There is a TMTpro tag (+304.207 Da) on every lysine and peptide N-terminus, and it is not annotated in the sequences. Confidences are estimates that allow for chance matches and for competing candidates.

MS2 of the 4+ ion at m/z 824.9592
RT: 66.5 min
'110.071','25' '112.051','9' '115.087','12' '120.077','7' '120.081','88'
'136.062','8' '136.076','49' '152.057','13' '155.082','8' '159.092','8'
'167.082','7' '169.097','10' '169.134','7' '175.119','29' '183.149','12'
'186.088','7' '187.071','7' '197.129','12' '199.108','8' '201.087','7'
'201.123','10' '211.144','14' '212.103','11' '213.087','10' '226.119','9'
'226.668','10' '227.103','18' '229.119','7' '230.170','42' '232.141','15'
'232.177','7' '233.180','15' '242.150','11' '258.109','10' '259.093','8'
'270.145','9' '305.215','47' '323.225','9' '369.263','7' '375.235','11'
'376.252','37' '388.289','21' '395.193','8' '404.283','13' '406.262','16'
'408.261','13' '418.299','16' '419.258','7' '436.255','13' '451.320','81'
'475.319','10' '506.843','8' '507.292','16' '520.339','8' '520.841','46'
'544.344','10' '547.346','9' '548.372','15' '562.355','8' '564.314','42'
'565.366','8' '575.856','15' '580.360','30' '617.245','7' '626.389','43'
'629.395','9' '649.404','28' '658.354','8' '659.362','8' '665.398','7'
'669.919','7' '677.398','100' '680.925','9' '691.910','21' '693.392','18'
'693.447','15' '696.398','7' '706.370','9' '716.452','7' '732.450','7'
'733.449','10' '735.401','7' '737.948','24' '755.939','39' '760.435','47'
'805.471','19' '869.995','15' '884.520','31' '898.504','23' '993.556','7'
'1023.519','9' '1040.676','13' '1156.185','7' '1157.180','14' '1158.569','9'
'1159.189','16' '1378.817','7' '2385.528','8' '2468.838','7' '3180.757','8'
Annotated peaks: immonium F = 120.081, y1 = 451.320, immonium Y = 136.076, intact tag = 305.215, b4^2+ = 520.841, b6^2+ = 626.389, b8^2+ = 755.939, y2 = 580.360, b11^2+ = 898.504, b7^2+ = 691.910, b9^2+ = 805.471, y3 = 693.447, b10^2+ = 869.995, b4 = 1040.676, y2-H2O = 562.355, y6 = 993.556, b1^2+ = 369.263
Match: KGFVPNMQVEGVFYVNDALEK
How sure: 99%
Calculated monoisotopic mass: 3295.8097 Da
Mass error: -0.6 ppm
Bonds covered: 12 of 20
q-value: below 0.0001
Source protein: RNA-splicing ligase RtcB homolog (RTCB, Q9Y3I0)
Measured neutral mass: 3295.808 Da
Order not fixed by the main ion series: G2-V4, P5-N6, V12-V15, N16-A18

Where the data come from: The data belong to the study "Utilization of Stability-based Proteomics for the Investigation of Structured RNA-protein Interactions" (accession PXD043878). Taxonomy: Homo sapiens. Conditions of this sample: strain: LNCaP; material: nuclear lysate. Proteins were digested with trypsin. The mass spectrometer used was Orbitrap Exploris 480, with HCD as the fragmentation method.